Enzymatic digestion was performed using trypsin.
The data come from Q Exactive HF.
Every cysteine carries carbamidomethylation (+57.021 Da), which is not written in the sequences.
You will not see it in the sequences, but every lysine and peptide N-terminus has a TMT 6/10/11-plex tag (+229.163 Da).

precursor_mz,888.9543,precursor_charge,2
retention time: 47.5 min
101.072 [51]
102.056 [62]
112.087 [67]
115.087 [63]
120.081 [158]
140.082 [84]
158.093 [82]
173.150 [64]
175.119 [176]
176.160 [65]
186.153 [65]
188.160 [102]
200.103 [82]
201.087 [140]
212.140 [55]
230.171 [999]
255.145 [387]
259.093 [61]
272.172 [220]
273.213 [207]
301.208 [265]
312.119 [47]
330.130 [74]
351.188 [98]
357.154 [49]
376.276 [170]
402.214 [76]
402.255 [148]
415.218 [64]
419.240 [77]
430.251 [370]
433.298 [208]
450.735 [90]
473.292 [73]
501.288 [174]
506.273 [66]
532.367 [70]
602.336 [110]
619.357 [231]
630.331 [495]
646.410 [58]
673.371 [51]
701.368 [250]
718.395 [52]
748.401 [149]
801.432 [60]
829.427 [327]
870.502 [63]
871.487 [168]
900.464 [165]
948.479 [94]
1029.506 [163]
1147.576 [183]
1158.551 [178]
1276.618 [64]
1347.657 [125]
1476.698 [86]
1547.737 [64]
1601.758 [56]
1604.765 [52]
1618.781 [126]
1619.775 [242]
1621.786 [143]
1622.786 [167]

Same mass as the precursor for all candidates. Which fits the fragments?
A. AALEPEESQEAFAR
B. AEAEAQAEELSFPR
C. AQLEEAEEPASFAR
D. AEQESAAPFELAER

Final answer: B, AEAEAQAEELSFPR.

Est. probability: 99%
Peaks accounted for: 175.119: y1, 272.172: y2, 419.240: y3, 506.273: y4, 619.357: y5, 748.401: y6, 948.479: y8, 1147.576: y10, 1276.618: y11, 1347.657: y12, 1476.698: y13, 301.208: b1, 430.251: b2, 501.288: b3, 630.331: b4, 701.368: b5, 829.427: b6, 900.464: b7, 1029.506: b8, 1158.551: b9, 158.093: y1-NH3, 255.145: y2-NH3, 402.214: y3-NH3, 602.336: y5-NH3, 273.213: a1, 402.255: a2, 473.292: a3, 673.371: a5, 801.432: a6, 200.103: internal-AQ, 201.087: internal-EA, 259.093: internal-EE, 312.119: internal-EAE-H2O, 330.130: internal-EAE, 101.072: Q immonium, 102.056: E immonium, 112.087: R-NH3 immonium, 120.081: F immonium, 230.171: whole tag